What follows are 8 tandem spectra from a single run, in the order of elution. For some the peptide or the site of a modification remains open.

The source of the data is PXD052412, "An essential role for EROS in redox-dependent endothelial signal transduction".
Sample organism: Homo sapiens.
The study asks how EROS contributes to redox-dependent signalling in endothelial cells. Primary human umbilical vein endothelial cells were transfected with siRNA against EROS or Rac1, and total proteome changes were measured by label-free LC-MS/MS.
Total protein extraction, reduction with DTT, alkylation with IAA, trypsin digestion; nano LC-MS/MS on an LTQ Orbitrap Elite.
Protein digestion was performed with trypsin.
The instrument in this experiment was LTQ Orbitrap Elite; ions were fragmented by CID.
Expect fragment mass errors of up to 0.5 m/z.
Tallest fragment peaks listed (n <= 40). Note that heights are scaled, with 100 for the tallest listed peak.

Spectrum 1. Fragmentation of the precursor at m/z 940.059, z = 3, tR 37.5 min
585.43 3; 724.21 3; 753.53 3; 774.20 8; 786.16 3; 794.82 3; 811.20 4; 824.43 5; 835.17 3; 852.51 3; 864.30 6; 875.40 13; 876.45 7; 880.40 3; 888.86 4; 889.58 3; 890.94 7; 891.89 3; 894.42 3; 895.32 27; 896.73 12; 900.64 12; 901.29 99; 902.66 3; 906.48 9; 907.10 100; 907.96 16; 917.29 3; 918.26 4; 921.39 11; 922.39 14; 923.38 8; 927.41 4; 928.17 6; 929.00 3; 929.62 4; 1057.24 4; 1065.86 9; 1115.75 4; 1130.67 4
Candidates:
1. ESQEAQNIAGGSMMMSEKTDEEDSGR picked at isotope +1 | 0.45
Measured neutral mass: 2817.155 Da (M+1 peak)
Peak annotations:
585.43 3 "?"; 724.21 3 "?"; 753.53 3 "?"; 774.20 8 "b15-H2O^2"; 786.16 3 "?"; 794.82 3 "?"; 811.20 4 "?"; 824.43 5 "?"; 835.17 3 "?"; 852.51 3 "?"; 864.30 6 "?"; 875.40 13 "?"; 876.45 7 "?"; 880.40 3 "?"; 888.86 4 "?"; 889.58 3 "?"; 890.94 7 "?"; 891.89 3 "?"; 894.42 3 "?"; 895.32 27 "y16^2"; 896.73 12 "y25^3"; 900.64 12 "b8"; 901.29 99 "?"; 902.66 3 "?"; 906.48 9 "?"; 907.10 100 "?"; 907.96 16 "?"; 917.29 3 "?"; 918.26 4 "?"; 921.39 11 "?"; 922.39 14 "?"; 923.38 8 "?"; 927.41 4 "?"; 928.17 6 "?"; 929.00 3 "?"; 929.62 4 "?"; 1057.24 4 "?"; 1065.86 9 "?"; 1115.75 4 "?"; 1130.67 4 "?"

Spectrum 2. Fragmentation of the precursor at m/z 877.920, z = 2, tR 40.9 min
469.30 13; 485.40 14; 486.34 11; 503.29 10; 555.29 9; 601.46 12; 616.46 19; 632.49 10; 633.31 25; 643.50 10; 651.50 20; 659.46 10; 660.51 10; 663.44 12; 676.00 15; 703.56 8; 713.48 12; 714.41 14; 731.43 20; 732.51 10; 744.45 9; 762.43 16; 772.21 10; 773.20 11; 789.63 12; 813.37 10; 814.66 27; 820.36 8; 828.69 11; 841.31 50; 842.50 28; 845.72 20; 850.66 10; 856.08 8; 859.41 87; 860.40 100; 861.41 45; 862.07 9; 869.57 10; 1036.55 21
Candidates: unknown
Measured neutral mass: 1753.825 Da

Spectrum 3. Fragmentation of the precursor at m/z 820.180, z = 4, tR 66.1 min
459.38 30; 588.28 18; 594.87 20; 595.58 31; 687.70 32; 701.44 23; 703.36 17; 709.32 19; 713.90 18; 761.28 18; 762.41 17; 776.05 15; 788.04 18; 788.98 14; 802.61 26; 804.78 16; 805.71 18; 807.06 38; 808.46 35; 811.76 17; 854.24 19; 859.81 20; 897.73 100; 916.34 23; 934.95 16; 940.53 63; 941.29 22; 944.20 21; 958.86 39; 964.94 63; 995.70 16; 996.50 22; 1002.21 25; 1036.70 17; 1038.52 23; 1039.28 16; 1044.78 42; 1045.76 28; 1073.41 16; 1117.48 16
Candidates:
1. KKPTPIQLNPAPDGSAVN(deam)GTSSAETNLEALQK | 0.60
2. KKPTPIQLNPAPDGSAVNGTSSAETNLEALQK picked at isotope +1 | 0.10
3. KKPTPIQLN(deam)PAPDGSAVNGTSSAETNLEALQK | 0.10
Measured neutral mass: 3276.691 Da
Peak annotations, taking the likeliest candidate:
459.38 30 "y4"; 588.28 18 "y5"; 594.87 20 "b11^2"; 595.58 31 "?"; 687.70 32 "?"; 701.44 23 "y6"; 703.36 17 "?"; 709.32 19 "?"; 713.90 18 "?"; 761.28 18 "?"; 762.41 17 "?"; 776.05 15 "?"; 788.04 18 "?"; 788.98 14 "?"; 802.61 26 "?"; 804.78 16 "?"; 805.71 18 "?"; 807.06 38 "?"; 808.46 35 "b16^2"; 811.76 17 "?"; 854.24 19 "?"; 859.81 20 "?"; 897.73 100 "b27^3"; 916.34 23 "y8"; 934.95 16 "?"; 940.53 63 "b28^3"; 941.29 22 "?"; 944.20 21 "b19^2"; 958.86 39 "?"; 964.94 63 "?"; 995.70 16 "?"; 996.50 22 "?"; 1002.21 25 "?"; 1036.70 17 "?"; 1038.52 23 "?"; 1039.28 16 "?"; 1044.78 42 "?"; 1045.76 28 "?"; 1073.41 16 "?"; 1117.48 16 "b23^2 or b10"

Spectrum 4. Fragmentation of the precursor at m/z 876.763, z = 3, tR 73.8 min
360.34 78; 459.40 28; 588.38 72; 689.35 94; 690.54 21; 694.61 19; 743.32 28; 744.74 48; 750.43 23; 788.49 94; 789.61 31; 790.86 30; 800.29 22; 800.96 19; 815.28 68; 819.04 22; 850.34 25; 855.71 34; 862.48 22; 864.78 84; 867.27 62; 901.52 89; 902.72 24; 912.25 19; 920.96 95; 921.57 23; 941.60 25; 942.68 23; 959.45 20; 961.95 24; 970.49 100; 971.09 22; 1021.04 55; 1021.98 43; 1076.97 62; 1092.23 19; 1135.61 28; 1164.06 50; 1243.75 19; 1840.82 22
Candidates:
1. GALN(deam)GQGALNSQEEEEVIVTEVGQR | 0.55
2. GALNGQGALNSQ(deam)EEEEVIVTEVGQR | 0.15
3. GALNGQGALN(deam)SQEEEEVIVTEVGQR | 0.10
Organism: Homo sapiens | Measured neutral mass: 2627.267 Da
Peak annotations, taking the likeliest candidate:
360.34 78 "y3"; 459.40 28 "y4"; 588.38 72 "y5"; 689.35 94 "y6"; 690.54 21 "y6 iso1"; 694.61 19 "y12^2"; 743.32 28 "?"; 744.74 48 "?"; 750.43 23 "?"; 788.49 94 "y7"; 789.61 31 "y7 iso1"; 790.86 30 "?"; 800.29 22 "?"; 800.96 19 "?"; 815.28 68 "b16^2"; 819.04 22 "?"; 850.34 25 "?"; 855.71 34 "b17-H2O^2"; 862.48 22 "?"; 864.78 84 "b17^2"; 867.27 62 "?"; 901.52 89 "y8"; 902.72 24 "?"; 912.25 19 "b18-H2O^2"; 920.96 95 "b18^2"; 921.57 23 "?"; 941.60 25 "?"; 942.68 23 "?"; 959.45 20 "?"; 961.95 24 "b19-H2O^2 or b19-NH3^2"; 970.49 100 "b19^2"; 971.09 22 "?"; 1021.04 55 "b20^2"; 1021.98 43 "?"; 1076.97 62 "?"; 1092.23 19 "?"; 1135.61 28 "?"; 1164.06 50 "?"; 1243.75 19 "?"; 1840.82 22 "b18"

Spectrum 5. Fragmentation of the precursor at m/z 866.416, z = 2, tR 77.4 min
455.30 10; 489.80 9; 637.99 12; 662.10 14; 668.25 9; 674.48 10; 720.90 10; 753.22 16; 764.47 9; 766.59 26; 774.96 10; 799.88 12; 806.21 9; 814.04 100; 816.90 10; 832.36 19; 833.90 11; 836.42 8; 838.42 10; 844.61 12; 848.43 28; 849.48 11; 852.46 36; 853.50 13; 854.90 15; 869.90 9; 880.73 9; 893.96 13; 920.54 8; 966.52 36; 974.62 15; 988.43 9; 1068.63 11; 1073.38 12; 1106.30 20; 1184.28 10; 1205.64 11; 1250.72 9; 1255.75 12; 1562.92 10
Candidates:
1. VYGSFLVNPESGYNVS | 0.90
Molecular formula: C79H114N18O26 | Calculated monoisotopic mass: 1730.8152 Da | Organism: Homo sapiens | Measured neutral mass: 1730.817 Da
Peak annotations:
455.30 10 "?"; 489.80 9 "?"; 637.99 12 "?"; 662.10 14 "?"; 668.25 9 "?"; 674.48 10 "?"; 720.90 10 "?"; 753.22 16 "?"; 764.47 9 "?"; 766.59 26 "b7"; 774.96 10 "?"; 799.88 12 "?"; 806.21 9 "?"; 814.04 100 "?"; 816.90 10 "?"; 832.36 19 "?"; 833.90 11 "?"; 836.42 8 "?"; 838.42 10 "?"; 844.61 12 "?"; 848.43 28 "?"; 849.48 11 "?"; 852.46 36 "y8"; 853.50 13 "y8 iso1"; 854.90 15 "?"; 869.90 9 "?"; 880.73 9 "b8"; 893.96 13 "?"; 920.54 8 "?"; 966.52 36 "y9"; 974.62 15 "?"; 988.43 9 "?"; 1068.63 11 "?"; 1073.38 12 "?"; 1106.30 20 "?"; 1184.28 10 "?"; 1205.64 11 "?"; 1250.72 9 "b12"; 1255.75 12 "?"; 1562.92 10 "?"

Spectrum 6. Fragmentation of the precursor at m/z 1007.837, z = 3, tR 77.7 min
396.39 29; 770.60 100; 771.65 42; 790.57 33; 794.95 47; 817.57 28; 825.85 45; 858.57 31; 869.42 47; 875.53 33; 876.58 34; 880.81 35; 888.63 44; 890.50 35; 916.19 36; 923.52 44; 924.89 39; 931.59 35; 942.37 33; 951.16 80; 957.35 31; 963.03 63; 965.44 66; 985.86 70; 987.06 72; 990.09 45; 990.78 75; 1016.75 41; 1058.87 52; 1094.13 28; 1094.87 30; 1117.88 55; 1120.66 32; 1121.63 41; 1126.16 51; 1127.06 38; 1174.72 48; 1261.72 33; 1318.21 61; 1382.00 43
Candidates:
1. AWEGNYLASKPDTPQTSGTFVPVANELK picked at isotope +1 | 0.35
2. AWEGNYLASKPDTPQ(deam)TSGTFVPVANELK | 0.35
3. AWEGN(deam)YLASKPDTPQTSGTFVPVANELK | 0.15
Organism: Homo sapiens | Measured neutral mass: 3020.489 Da (M+1 peak)
Peak annotations, taking the likeliest candidate:
396.39 29 "?"; 770.60 100 "y7"; 771.65 42 "y7 iso1"; 790.57 33 "?"; 794.95 47 "?"; 817.57 28 "b7-NH3"; 825.85 45 "?"; 858.57 31 "?"; 869.42 47 "y8"; 875.53 33 "?"; 876.58 34 "?"; 880.81 35 "b16^2"; 888.63 44 "?"; 890.50 35 "?"; 916.19 36 "?"; 923.52 44 "?"; 924.89 39 "?"; 931.59 35 "?"; 942.37 33 "?"; 951.16 80 "y18^2"; 957.35 31 "?"; 963.03 63 "?"; 965.44 66 "?"; 985.86 70 "?"; 987.06 72 "?"; 990.09 45 "?"; 990.78 75 "?"; 1016.75 41 "y9"; 1058.87 52 "y20^2"; 1094.13 28 "y21^2"; 1094.87 30 "?"; 1117.88 55 "y10"; 1120.66 32 "b10"; 1121.63 41 "?"; 1126.16 51 "b21^2"; 1127.06 38 "?"; 1174.72 48 "y11 or b22^2"; 1261.72 33 "y12"; 1318.21 61 "?"; 1382.00 43 "?"

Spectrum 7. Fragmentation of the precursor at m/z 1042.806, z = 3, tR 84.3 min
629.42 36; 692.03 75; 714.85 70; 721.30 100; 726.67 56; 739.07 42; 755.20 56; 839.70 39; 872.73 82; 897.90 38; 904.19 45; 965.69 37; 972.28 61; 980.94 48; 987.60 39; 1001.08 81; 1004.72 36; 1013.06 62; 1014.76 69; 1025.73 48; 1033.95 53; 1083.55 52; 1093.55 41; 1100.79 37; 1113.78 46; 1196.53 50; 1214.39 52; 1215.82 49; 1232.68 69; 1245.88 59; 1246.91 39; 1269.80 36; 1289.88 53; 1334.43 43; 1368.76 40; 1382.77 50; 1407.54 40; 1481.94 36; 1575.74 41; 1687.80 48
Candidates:
1. KISENSY(ph)SLDDLEIGPGQLSSSTFDSEK | 0.25
2. KISENS(ph)YSLDDLEIGPGQLSSSTFDSEK | 0.20
3. KIS(ph)ENSYSLDDLEIGPGQLSSSTFDSEK | 0.20
4. KISENSYS(ph)LDDLEIGPGQLSSSTFDSEK | 0.15
Measured neutral mass: 3125.396 Da
Peak annotations, taking the likeliest candidate:
629.42 36 "?"; 692.03 75 "y13^2"; 714.85 70 "?"; 721.30 100 "?"; 726.67 56 "y6"; 739.07 42 "?"; 755.20 56 "?"; 839.70 39 "?"; 872.73 82 "?"; 897.90 38 "y17^2"; 904.19 45 "?"; 965.69 37 "?"; 972.28 61 "?"; 980.94 48 "?"; 987.60 39 "y9"; 1001.08 81 "?"; 1004.72 36 "?"; 1013.06 62 "y19^2"; 1014.76 69 "?"; 1025.73 48 "?"; 1033.95 53 "?"; 1083.55 52 "?"; 1093.55 41 "?"; 1100.79 37 "y10"; 1113.78 46 "?"; 1196.53 50 "?"; 1214.39 52 "?"; 1215.82 49 "?"; 1232.68 69 "?"; 1245.88 59 "?"; 1246.91 39 "?"; 1269.80 36 "?"; 1289.88 53 "?"; 1334.43 43 "?"; 1368.76 40 "?"; 1382.77 50 "y13"; 1407.54 40 "?"; 1481.94 36 "?"; 1575.74 41 "?"; 1687.80 48 "b14"

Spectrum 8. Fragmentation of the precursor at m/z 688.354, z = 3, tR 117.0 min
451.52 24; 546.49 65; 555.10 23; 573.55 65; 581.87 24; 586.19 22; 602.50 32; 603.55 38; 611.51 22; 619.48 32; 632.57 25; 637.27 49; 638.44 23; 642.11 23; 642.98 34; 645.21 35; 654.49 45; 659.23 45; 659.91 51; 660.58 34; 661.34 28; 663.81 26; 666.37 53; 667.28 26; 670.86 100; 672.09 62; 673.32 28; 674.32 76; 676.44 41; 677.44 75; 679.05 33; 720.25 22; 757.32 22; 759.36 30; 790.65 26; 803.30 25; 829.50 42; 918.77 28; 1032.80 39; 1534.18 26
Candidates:
1. N(deam)GQVELNEFLQLMSAIQK | 0.70
2. NGQVELN(deam)EFLQLMSAIQK | 0.10
3. NGQ(deam)VELNEFLQLMSAIQK | 0.05
Organism: Homo sapiens | Measured neutral mass: 2062.040 Da
Peak annotations, taking the likeliest candidate:
451.52 24 "?"; 546.49 65 "y5"; 555.10 23 "?"; 573.55 65 "b10^2"; 581.87 24 "?"; 586.19 22 "?"; 602.50 32 "?"; 603.55 38 "?"; 611.51 22 "?"; 619.48 32 "?"; 632.57 25 "?"; 637.27 49 "b11^2"; 638.44 23 "?"; 642.11 23 "?"; 642.98 34 "?"; 645.21 35 "?"; 654.49 45 "y11^2"; 659.23 45 "?"; 659.91 51 "?"; 660.58 34 "?"; 661.34 28 "?"; 663.81 26 "?"; 666.37 53 "?"; 667.28 26 "?"; 670.86 100 "?"; 672.09 62 "?"; 673.32 28 "?"; 674.32 76 "?"; 676.44 41 "?"; 677.44 75 "y6"; 679.05 33 "?"; 720.25 22 "?"; 757.32 22 "?"; 759.36 30 "y13-H2O^2 or b13^2"; 790.65 26 "y7"; 803.30 25 "b14^2"; 829.50 42 "b15-H2O^2"; 918.77 28 "y8"; 1032.80 39 "b9"; 1534.18 26 "?"